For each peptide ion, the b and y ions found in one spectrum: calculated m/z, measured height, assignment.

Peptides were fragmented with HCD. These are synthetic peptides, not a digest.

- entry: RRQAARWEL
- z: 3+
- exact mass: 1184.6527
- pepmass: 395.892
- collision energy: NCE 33
    132.1019|100 <y1>
    157.1084|59 <b2++>
    221.1377|12 <b3++>
    313.2095|23 <b2>
    370.2253|30 <b6++>
    515.2831|17 <y8++>
    603.3250|17 <y4>
    674.3621|34 <y5>
    745.3992|35 <y6>
    873.4577|23 <y7>

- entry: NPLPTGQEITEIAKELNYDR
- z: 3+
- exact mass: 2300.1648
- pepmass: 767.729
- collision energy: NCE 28
    175.1190|12 <y1>
    212.1030|44 <b2>
    325.1870|100 <b3>
    422.2398|1 <b4>
    453.2092|2 <y3>
    469.2405|2 <y7++>
    504.7591|3 <y8++>
    567.2521|4 <y4>
    676.3463|2 <y11++>
    680.3362|5 <y5>
    708.3675|1 <b7>
    809.3788|8 <y6>
    861.4388|3 <y14++>
    889.9496|4 <y15++>
    937.4738|7 <y7>
    940.4734|3 <y16++>
    988.9998|38 <y17++>
    1008.5109|8 <y8>
    1121.5950|3 <y9>
    1351.6852|3 <y11>

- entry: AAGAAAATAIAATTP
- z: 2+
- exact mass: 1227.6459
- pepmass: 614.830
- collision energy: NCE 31
    116.0706|100 <y1>
    143.0815|18 <b2>
    200.1030|31 <b3>
    217.1183|30 <y2>
    271.1401|28 <b4>
    342.1772|30 <b5>
    413.2143|22 <b6>
    484.2514|13 <b7>
    585.2991|10 <b8>
    656.3362|19 <b9>
    769.4203|24 <b10>
    840.4574|14 <b11>

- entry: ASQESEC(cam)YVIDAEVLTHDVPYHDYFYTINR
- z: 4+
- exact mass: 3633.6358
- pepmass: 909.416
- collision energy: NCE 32
    159.0764|30 <b2>
    175.1190|24 <y1>
    287.1350|25 <b3>
    289.1619|11 <y2>
    402.2459|10 <y3>
    416.1776|40 <b4>
    503.2096|8 <b5>
    503.2936|20 <y4>
    613.9531|8 <y14+++>
    614.7909|35 <y9++>
    632.2522|6 <b6>
    647.6357|7 <y15+++>
    666.3569|42 <y5>
    685.3304|22 <y16+++>
    696.3226|6 <y10++>
    718.3532|13 <y17+++>
    744.8489|67 <y11++>
    794.3832|46 <y12++>
    813.4254|43 <y6>
    823.3887|16 <y20+++>
    851.8966|20 <y13++>
    894.1063|14 <y22+++>
    920.4261|47 <y14++>
    948.4607|14 <y23+++>
    970.9500|49 <y15++>
    976.4887|62 <y7>
    1001.8043|14 <y24+++>
    1027.4919|51 <y16++>
    1044.7904|5 <b26+++>
    1073.8291|11 <y26+++>
    1077.0261|38 <y17++>
    1091.5156|57 <y8>
    1141.5475|25 <y18++>
    1177.0660|42 <y19++>
    1228.5746|16 <y9>
    1234.5795|100 <y20++>
    1291.1216|91 <y21++>
    1340.6558|49 <y22++>
    1488.6907|87 <y11>
    1502.2028|8 <y24++>
    1587.7590|21 <y12>
    1702.7860|11 <y13>
    1839.8448|5 <y14>